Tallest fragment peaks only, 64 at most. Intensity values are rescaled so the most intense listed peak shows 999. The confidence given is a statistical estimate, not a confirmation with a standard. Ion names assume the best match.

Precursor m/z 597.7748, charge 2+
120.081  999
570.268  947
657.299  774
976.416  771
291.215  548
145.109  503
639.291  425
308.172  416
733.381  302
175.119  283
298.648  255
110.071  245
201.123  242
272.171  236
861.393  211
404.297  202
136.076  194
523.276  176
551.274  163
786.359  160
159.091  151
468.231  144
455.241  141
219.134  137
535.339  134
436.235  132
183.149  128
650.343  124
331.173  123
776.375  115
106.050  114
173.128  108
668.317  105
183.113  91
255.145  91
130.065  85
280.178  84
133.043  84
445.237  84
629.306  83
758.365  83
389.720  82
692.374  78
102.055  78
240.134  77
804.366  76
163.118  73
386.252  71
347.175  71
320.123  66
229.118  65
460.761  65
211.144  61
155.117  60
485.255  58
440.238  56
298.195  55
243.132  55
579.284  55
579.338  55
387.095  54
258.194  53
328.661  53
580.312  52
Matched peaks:
  106.05 y1 +S
  219.13 y2 +L
  308.17 b1 +[iTRAQ4plex]-Y
  455.24 b2 +F
  570.27 b3 +D
  657.30 b4 +S
  804.37 b5 +F
  861.39 b6 +G
  976.42 b7 +D
  201.12 y2-H2O
  639.29 b4-H2O
  786.36 b5-H2O
  280.18 a1
  629.31 a4
  776.38 a5
  229.12 int(DL)
  320.12 int(FGD)
  120.08 F immonium
  136.08 Y immonium
  145.11 intact tag
Matches: {"[iTRAQ4plex]-YFDSFGDLS": "near certain, 99%"}
Monoisotopic mass: 1193.5363 Da
Precursor error: -1.0 ppm
Bond coverage: 8 of 8
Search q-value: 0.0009
Measured neutral mass: 1193.535 Da
Peptide ends: one end was not made by the enzyme
Stretches of unproven order: none

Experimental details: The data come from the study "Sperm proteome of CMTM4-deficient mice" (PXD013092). Taxon: Mus musculus. Sample details: material: sperm; itraq mix: Cmtm4 knockout and wild type. The proteins underwent trypsin digestion. Instrument = Q Exactive.